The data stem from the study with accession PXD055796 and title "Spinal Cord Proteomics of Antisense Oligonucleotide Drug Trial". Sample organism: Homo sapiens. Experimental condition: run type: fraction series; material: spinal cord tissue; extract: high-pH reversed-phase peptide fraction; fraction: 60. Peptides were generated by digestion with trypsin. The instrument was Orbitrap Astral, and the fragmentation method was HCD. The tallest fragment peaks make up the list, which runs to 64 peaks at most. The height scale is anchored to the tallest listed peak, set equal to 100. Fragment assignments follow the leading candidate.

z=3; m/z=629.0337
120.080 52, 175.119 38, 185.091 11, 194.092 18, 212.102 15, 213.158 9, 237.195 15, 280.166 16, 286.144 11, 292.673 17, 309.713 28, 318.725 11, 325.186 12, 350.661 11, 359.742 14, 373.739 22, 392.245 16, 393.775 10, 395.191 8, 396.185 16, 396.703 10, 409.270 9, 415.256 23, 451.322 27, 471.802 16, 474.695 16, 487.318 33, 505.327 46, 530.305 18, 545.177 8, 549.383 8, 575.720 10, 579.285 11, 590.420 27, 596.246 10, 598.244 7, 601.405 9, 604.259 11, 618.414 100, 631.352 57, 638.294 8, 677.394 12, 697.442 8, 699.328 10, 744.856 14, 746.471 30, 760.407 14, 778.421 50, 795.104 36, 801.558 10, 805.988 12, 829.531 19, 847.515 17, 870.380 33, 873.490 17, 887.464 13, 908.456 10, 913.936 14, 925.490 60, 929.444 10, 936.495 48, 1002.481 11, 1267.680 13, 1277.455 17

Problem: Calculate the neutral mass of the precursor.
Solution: 1884.079 Da, from (m/z − 1.00728) × 3.

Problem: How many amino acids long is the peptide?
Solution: It has 13 residues.

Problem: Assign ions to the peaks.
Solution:
y1 175.119
y4 530.305
y5 631.352
y6 778.421
y7 925.490
y10 1267.680
b1 392.245
b2 505.327
b3 618.414
b4 746.471
b5 847.515
y6-H2O 760.407
y7-NH3 908.456
b2-H2O 487.318
a3 590.420
F immonium 120.080

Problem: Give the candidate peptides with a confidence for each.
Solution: [TMTpro]-SLLQTLFFTNQLR (99%)

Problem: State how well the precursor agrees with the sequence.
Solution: Compared with the calculated m/z (629.0337), the error amounts to -0.1 ppm.